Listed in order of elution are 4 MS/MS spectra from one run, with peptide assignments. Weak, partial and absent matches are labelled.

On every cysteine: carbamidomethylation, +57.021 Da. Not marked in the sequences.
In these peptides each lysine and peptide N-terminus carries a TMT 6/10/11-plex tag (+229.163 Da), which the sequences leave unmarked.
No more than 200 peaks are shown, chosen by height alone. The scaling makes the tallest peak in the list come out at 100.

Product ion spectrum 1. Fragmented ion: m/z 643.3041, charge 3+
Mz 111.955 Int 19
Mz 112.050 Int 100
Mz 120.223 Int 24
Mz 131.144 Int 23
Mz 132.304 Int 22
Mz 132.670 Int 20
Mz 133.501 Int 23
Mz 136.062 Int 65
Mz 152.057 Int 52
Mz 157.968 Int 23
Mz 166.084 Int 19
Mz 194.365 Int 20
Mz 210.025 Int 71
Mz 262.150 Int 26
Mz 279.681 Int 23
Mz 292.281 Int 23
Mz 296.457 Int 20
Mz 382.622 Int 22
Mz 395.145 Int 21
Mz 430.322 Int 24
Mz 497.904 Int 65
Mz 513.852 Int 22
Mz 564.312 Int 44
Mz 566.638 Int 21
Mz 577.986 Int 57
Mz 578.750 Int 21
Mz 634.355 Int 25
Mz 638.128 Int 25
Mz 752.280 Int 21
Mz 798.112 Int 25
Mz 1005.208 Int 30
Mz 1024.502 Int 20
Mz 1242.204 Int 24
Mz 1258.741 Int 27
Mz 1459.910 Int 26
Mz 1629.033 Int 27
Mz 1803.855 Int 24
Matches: unidentified

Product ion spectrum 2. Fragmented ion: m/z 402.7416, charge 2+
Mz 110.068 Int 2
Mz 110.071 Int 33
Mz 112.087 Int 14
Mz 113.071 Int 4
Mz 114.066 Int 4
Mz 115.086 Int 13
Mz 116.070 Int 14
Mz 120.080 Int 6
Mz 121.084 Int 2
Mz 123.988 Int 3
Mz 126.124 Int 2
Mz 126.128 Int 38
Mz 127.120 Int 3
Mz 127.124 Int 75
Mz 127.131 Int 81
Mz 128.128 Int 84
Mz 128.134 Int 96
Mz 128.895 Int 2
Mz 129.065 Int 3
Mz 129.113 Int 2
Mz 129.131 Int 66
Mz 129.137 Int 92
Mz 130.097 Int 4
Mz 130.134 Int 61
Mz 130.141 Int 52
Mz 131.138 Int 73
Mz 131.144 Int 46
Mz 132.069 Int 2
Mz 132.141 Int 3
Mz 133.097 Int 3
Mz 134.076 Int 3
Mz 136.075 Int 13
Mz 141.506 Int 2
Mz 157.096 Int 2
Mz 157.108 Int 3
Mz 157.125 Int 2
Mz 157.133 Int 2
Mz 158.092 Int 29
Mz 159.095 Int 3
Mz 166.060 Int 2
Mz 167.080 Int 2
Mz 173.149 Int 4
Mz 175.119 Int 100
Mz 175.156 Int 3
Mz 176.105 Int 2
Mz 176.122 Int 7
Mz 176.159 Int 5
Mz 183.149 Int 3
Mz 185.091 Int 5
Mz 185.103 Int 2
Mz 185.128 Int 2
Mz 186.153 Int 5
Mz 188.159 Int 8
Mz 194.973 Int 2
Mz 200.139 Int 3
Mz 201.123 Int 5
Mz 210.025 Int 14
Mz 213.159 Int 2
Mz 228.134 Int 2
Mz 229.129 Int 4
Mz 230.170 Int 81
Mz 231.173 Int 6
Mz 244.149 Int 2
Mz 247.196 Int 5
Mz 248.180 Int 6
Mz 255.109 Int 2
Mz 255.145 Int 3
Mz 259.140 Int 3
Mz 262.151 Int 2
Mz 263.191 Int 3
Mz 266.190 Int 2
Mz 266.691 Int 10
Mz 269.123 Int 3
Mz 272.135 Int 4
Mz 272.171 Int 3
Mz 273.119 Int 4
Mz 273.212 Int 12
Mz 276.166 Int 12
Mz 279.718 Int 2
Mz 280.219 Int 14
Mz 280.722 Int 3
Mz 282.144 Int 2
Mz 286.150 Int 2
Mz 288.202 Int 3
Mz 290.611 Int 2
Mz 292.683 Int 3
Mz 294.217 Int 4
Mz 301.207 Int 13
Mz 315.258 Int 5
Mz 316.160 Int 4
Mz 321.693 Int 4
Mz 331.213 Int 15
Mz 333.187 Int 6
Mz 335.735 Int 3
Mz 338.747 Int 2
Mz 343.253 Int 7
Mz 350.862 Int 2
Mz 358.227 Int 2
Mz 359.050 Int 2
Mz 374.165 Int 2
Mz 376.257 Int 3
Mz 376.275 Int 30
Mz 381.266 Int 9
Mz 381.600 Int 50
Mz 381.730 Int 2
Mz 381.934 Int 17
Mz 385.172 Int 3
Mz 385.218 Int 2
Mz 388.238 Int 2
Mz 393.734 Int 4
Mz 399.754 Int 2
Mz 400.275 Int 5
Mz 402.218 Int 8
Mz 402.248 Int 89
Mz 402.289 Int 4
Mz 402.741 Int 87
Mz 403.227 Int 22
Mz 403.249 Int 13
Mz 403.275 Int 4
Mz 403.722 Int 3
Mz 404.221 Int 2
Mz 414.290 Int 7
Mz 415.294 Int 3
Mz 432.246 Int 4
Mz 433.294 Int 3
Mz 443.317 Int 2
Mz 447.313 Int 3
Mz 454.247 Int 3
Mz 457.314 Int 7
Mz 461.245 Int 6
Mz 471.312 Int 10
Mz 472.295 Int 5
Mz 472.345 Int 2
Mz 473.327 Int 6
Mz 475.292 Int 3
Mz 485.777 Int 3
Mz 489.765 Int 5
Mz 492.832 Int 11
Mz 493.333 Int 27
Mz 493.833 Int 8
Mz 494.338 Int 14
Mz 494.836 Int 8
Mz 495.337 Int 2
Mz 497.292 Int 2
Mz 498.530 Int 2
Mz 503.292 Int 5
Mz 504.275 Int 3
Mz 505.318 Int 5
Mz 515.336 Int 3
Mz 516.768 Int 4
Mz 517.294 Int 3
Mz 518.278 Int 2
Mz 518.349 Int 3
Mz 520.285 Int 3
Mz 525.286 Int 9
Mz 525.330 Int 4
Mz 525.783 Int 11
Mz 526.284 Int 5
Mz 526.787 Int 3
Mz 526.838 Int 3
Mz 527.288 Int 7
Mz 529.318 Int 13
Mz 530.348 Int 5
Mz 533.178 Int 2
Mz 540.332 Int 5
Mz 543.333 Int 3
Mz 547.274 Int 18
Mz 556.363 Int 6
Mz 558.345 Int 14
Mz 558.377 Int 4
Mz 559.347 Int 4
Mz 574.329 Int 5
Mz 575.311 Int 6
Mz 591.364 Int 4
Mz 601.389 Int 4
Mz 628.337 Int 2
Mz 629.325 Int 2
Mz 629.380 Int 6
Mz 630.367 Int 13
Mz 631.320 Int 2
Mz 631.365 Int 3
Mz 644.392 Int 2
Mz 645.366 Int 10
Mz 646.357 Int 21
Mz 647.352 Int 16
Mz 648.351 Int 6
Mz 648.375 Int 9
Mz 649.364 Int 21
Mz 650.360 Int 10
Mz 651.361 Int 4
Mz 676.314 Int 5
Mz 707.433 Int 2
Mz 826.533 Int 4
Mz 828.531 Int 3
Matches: no reliable match

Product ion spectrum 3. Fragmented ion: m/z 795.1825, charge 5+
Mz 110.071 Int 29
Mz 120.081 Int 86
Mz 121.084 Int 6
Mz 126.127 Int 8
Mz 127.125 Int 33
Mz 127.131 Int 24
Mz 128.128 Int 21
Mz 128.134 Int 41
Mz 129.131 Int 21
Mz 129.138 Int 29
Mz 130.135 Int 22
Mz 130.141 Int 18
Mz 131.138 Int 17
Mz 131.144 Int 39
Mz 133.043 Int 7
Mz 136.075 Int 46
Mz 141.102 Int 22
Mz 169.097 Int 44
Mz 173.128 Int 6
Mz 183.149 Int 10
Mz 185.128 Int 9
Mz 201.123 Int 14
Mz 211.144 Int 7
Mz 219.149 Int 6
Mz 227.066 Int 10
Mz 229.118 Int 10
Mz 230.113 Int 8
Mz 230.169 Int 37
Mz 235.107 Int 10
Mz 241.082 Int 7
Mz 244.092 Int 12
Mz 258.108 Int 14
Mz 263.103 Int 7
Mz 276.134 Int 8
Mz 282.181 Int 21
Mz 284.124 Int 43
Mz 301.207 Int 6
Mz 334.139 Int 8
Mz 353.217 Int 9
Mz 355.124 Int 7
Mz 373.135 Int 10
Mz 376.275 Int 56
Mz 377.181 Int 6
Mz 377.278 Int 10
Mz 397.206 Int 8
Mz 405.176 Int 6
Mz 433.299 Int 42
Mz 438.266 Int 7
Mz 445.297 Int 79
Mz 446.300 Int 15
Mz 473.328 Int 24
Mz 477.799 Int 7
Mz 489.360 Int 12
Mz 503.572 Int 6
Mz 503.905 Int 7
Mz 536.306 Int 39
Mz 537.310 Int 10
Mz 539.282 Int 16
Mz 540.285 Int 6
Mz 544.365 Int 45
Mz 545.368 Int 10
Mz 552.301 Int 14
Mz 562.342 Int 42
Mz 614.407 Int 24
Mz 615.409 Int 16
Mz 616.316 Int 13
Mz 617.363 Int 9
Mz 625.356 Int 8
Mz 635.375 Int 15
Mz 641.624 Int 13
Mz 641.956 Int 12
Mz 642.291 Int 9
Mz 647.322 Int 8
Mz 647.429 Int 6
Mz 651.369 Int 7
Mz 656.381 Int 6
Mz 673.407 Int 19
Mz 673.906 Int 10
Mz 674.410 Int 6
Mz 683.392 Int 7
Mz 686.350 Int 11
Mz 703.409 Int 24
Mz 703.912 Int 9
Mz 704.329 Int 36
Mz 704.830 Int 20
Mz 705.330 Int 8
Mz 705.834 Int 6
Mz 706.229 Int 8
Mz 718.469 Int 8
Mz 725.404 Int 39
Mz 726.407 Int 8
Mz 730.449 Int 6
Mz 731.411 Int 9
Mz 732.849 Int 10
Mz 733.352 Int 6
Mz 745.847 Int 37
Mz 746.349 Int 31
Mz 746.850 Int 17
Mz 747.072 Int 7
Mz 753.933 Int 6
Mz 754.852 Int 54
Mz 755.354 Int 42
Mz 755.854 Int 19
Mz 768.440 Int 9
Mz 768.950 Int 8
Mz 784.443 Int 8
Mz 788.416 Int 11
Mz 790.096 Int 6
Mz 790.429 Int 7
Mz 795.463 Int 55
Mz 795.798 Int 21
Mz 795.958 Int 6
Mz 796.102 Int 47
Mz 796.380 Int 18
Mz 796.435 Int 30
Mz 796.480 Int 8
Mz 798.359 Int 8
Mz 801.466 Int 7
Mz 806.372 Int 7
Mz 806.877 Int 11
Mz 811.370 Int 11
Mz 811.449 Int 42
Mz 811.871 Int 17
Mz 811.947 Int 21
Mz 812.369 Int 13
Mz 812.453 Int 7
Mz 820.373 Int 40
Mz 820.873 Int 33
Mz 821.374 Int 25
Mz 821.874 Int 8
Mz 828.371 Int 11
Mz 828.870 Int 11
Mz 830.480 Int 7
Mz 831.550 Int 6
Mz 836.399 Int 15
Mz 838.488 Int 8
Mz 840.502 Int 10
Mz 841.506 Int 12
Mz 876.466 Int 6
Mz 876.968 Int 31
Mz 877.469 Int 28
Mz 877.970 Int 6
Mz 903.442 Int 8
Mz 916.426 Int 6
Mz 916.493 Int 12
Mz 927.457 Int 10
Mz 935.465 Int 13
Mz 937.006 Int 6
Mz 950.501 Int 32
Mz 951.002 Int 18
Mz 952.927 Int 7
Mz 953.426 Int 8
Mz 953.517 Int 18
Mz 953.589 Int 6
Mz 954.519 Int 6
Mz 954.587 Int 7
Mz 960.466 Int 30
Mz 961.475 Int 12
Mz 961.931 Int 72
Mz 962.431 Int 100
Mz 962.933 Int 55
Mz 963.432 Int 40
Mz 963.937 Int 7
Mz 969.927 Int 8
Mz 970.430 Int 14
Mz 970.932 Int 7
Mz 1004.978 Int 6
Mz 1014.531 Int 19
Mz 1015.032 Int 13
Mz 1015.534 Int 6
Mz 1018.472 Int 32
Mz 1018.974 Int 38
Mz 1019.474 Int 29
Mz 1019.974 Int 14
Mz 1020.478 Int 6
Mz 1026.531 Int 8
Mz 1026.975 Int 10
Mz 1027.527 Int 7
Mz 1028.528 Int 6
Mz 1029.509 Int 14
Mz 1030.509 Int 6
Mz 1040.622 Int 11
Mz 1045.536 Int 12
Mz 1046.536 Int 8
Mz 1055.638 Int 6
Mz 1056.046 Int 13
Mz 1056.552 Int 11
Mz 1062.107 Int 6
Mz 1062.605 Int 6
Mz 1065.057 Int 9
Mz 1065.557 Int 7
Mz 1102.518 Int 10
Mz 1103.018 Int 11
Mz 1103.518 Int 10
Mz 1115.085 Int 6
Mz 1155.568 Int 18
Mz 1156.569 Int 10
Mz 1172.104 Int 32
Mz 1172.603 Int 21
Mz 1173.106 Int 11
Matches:
#1 AHCLSEVEHDTM[+15.9949]PADLPAIAADFVEDQEVCK - moderate, 65%
#2 AHCLSEVEHDTMPADLP[+15.9949]AIAADFVEDQEVCK - very low, 25%
Localization is not certain.
Interpreted peaks (top candidate): 120.081 = immonium F, 376.275 = y1, 754.852 = b11(2+), 284.124 = internal PAD, 755.354 = b11(2+) 13C, 128.134 = tag reporter, 131.144 = tag reporter, 536.306 = y2, 230.169 = whole tag, 745.847 = b11-18(2+), 704.329 = b10(2+), 127.125 = tag reporter, 746.349 = b11-18(2+) 13C, 110.071 = immonium H, 129.138 = tag reporter, 127.131 = tag reporter, 130.135 = tag reporter, 128.128 = tag reporter, 282.181 = internal LPA, 129.131 = tag reporter, 704.830 = b10(2+) 13C, 755.854 = b11(2+) 13C2, 1155.568 = b8, 130.141 = tag reporter, 131.138 = tag reporter, 746.850 = b11-18(2+) 13C2, 539.282 = internal PAIAAD, 635.375 = y3, 258.108 = internal AAD, 970.430 = b15(2+) 13C, 828.870 = b12(2+) 13C, 828.371 = b12(2+), 927.457 = b6, 1156.569 = b8 13C, 537.310 = y2 13C, 377.278 = y1 13C, 373.135 = internal EDQ, 617.363 = y3-18, 353.217 = internal PAIA, 334.139 = internal ADF, 1026.531 = b7, 397.206 = internal PADL, 903.442 = y14-18(2+), 126.127 = tag reporter, 969.927 = b15(2+), 705.330 = b10(2+) 13C2, 438.266 = b2, 970.932 = b15(2+) 13C2, 355.124 = internal EDQ-18, 503.905 = b11(3+) 13C, 133.043 = immonium C(cam), 1027.527 = b7 13C, 705.834 = b10(2+) 13C3, 540.285 = internal PAIAAD 13C, 405.176 = internal AADF, 301.207 = b1, 503.572 = b11(3+), 1028.528 = b7 13C2, 121.084 = immonium F 13C

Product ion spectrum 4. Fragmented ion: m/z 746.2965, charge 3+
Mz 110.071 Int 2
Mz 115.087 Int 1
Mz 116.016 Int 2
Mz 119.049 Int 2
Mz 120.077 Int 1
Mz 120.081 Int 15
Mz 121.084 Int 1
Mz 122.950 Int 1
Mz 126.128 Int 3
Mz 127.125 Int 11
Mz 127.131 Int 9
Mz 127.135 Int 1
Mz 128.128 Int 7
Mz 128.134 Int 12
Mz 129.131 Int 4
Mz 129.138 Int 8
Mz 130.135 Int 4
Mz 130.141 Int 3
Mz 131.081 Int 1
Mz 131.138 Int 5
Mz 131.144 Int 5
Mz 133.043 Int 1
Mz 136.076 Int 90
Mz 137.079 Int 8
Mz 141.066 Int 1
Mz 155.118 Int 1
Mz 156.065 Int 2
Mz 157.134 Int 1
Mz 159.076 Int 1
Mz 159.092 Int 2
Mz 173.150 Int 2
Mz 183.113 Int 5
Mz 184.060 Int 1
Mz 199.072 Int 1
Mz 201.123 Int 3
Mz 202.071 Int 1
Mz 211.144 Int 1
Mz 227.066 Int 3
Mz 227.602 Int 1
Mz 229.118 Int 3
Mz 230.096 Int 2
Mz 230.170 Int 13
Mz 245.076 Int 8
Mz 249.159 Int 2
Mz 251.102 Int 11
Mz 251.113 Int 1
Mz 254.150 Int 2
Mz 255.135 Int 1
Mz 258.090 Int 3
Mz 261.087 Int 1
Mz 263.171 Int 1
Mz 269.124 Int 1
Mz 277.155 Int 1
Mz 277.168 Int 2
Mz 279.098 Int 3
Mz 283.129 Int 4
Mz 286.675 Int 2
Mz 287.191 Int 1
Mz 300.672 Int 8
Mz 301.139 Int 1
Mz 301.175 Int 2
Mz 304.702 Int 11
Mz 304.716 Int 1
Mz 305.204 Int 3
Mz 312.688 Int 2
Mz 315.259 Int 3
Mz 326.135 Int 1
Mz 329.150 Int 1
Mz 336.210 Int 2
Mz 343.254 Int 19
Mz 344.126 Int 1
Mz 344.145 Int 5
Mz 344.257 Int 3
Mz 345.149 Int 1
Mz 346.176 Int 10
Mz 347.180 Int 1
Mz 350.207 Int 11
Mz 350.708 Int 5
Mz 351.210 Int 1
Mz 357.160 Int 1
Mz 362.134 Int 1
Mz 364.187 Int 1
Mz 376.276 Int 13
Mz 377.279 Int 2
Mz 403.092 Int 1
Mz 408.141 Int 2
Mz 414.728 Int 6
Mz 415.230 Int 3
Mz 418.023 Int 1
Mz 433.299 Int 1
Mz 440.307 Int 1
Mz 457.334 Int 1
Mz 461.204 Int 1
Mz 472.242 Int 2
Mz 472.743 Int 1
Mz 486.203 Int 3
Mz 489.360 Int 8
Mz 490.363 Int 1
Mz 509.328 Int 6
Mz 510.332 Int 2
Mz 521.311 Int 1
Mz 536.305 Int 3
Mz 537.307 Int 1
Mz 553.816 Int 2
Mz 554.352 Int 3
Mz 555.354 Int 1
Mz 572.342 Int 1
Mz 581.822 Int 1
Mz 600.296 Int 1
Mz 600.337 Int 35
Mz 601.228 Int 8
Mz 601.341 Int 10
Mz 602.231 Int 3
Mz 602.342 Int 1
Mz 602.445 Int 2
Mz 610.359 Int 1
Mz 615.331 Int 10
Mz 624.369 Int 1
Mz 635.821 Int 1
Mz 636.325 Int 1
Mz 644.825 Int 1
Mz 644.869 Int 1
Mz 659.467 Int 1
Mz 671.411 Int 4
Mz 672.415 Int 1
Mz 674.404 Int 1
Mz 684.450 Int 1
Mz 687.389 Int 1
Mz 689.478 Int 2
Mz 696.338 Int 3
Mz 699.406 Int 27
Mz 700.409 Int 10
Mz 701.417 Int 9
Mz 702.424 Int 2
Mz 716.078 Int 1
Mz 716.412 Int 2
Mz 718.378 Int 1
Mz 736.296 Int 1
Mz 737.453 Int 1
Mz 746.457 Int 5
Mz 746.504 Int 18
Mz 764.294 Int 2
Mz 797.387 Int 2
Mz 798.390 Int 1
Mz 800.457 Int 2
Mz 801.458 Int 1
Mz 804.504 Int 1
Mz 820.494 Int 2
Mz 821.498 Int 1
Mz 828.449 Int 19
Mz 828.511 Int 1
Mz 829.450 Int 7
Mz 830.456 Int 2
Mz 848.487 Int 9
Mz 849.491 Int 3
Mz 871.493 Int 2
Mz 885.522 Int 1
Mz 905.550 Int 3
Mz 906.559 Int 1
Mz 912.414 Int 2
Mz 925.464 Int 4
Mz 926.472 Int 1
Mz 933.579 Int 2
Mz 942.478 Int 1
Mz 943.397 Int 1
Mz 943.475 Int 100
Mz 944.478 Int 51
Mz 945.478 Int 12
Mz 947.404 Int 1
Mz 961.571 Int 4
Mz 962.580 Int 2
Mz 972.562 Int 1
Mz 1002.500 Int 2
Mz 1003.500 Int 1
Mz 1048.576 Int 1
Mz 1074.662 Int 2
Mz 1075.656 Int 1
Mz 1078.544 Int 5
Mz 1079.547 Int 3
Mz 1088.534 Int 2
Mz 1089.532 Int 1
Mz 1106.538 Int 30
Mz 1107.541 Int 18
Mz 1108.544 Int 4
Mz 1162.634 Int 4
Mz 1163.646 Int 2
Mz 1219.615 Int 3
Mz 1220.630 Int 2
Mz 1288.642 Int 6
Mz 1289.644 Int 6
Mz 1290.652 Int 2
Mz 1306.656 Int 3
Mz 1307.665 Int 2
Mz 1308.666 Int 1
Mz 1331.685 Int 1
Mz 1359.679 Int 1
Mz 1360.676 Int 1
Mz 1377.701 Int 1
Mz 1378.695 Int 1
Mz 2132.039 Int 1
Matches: no confident match

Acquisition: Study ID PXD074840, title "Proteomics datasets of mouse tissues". This one is from Mus musculus. Tissue lysis in RIPA, acetone precipitation, trypsin digestion, TMT11plex labelling, ZIC-HILIC glycopeptide enrichment; Vanquish Neo nanoLC, Orbitrap Exploris 240, DDA stepped HCD. Experimental condition: strain: C57BL/6N; sex: male and female mixed in TMT set. Protease used: trypsin. Tandem mass spectra were obtained on Orbitrap Exploris 240 by means of HCD fragmentation.